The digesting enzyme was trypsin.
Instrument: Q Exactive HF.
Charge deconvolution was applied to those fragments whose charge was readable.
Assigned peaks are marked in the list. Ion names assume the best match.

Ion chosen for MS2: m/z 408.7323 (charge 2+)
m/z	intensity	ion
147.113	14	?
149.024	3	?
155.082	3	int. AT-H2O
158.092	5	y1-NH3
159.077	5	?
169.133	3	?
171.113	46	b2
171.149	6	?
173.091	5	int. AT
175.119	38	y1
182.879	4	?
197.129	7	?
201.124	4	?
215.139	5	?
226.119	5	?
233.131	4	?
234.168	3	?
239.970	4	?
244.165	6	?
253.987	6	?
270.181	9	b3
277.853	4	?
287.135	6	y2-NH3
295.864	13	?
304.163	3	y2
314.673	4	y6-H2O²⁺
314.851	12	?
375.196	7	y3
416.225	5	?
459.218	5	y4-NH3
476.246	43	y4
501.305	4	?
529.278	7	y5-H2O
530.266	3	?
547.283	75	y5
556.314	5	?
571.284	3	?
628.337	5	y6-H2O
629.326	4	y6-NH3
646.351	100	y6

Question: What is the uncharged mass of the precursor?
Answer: 815.450 Da, where the mass equals 2 times (m/z − 1.00728).

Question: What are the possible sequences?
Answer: {"AVVATAER": "99%"}

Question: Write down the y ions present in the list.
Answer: y1, y2, y3, y4, y5 and y6.

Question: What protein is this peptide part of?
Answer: mRNA export factor RAE1 (RAE1, P78406), residues 183 to 190.

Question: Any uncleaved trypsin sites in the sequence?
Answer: Zero.

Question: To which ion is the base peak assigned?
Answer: Peak m/z 646.351 -> y6: the last 6 residues (VATAER), charge 1+.